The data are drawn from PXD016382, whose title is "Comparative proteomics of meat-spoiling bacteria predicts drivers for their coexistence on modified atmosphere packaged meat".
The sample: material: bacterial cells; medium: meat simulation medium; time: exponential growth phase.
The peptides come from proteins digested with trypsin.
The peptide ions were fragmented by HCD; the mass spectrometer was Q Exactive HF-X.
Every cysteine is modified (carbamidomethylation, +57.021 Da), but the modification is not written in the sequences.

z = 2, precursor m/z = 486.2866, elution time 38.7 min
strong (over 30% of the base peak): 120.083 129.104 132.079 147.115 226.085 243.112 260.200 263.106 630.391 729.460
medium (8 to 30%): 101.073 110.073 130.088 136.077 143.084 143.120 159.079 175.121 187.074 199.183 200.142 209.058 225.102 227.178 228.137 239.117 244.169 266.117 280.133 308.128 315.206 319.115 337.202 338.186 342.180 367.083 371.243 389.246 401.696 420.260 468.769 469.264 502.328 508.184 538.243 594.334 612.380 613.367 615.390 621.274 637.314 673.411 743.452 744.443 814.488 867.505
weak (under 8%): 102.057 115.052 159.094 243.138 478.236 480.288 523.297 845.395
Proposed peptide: NQVQIEIK
Probability: 99%
Modified residues: none | Molecular formula: C42H74N12O14 | Calculated monoisotopic mass: 970.5447 Da | Bond coverage: 6 of 7 | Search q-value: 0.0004 | Protein match: Diguanylate cyclase (RAK27_11110, A0AAW9K4U4) | Species: Carnobacterium maltaromaticum | Order taken from the database: N1-Q2
Ions assigned: imm(Q) (101.07) | imm(E) (102.06) | y1-H2O (129.10) | y1-NH3 (130.09) | y1 (147.12) | b2-H2O (225.10) | b2-NH3 (226.09) | b2 (243.11) | y2 (260.20) | b3 (342.18) | y3 (389.25) | y7-H2O^2+ (420.26) | y4 (502.33) | y5-H2O (612.38) | y5-NH3 (613.37) | y5 (630.39) | y6 (729.46)